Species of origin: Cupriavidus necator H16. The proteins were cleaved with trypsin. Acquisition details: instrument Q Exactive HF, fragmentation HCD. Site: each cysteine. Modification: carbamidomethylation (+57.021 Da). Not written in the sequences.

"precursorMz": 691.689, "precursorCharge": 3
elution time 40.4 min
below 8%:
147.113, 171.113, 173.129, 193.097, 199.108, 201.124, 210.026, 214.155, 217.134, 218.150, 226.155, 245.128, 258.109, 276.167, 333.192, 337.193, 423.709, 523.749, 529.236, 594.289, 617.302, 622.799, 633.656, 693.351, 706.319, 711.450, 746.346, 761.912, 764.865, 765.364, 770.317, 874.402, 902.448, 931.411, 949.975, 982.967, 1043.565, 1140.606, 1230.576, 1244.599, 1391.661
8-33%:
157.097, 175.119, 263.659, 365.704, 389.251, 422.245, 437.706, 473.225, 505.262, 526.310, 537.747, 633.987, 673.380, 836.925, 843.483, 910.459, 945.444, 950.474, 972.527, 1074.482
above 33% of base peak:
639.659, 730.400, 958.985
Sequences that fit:
* GVPFTRDEQAELGFHLTR [confident]
Molecular formula: C92H141N27O28
Theoretical neutral mass: 2072.0439 Da
Explained intensity: 69%
Backbone bonds with an ion: 12 of 17
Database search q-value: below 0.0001
Protein match: L-aspartate oxidase (nadB, Q0K7B0)
Species: Cupriavidus necator
Observed mass: 2072.045 Da
Ion assignments: b2 (157.097), int LG (171.113), y1 (175.119), int PF-CO (217.134), a3 (226.155), int PF (245.128), int EQ (258.109), y4++ (263.659), y2 (276.167), y5++ (337.193), y6++ (365.704), y3 (389.251), y7++ (422.245), y4 (526.310), int RDEQ (529.236), int PFTRD (617.302), y16+++ (639.659), y5 (673.380), y6 (730.400), int PFTRDE (746.346), y14++ (836.925), y7 (843.483), y15++ (910.459), b17++ (949.975), y16-NH3++ (950.474), y16++ (958.985), y8 (972.527), y9 (1043.565), b11 (1230.576)